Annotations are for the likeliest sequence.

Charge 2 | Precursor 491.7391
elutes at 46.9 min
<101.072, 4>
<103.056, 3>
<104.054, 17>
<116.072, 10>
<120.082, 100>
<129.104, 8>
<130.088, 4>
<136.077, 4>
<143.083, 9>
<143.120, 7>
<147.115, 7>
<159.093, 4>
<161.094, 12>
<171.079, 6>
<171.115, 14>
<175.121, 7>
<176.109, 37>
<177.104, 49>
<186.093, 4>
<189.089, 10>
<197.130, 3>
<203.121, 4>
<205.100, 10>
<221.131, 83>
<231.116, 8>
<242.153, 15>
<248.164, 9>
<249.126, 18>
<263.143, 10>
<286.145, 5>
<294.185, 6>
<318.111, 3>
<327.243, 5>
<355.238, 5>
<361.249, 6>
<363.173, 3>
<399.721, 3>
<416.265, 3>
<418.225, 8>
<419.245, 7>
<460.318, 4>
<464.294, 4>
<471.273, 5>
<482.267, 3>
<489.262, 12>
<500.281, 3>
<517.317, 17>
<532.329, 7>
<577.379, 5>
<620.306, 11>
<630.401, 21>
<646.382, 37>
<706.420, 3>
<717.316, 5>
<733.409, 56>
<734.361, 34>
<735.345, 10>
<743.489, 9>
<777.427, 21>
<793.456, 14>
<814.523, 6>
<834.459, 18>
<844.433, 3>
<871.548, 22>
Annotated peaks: immonium M at 104.054 | immonium F at 120.082 | immonium W at 159.093 | y1 at 175.121 | a2 at 221.131 | b2-H2O at 231.116 | b2 at 249.126 | b3 at 363.173 | y3 at 418.225 | y4 at 489.262 | y5 at 620.306 | y6-NH3 at 717.316
Leading candidate: TFNMAGWR
How sure: high, 99%
Next best: nothing close
Mods: none
Calculated monoisotopic mass: 981.4491 Da
Mass error: +14.8 ppm
Share of listed intensity explained: 32%
Cleavages seen: 5 of 7
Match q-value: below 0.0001
Observed mass: 981.464 Da
Probable co-eluting peptide: STSELGLFK, 2+, precursor 491.27. Ions: y1 at 147.115 | b2 at 189.089 | y2 at 294.185 | y4 at 464.294 | y5 at 577.379 | y6 at 706.420 | y7 at 793.456

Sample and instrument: The sample: material: bacterial cells; medium: meat simulation medium; time: exponential growth phase. Protease for the digest: trypsin. Fragment spectra were generated by HCD and measured on Q Exactive HF-X.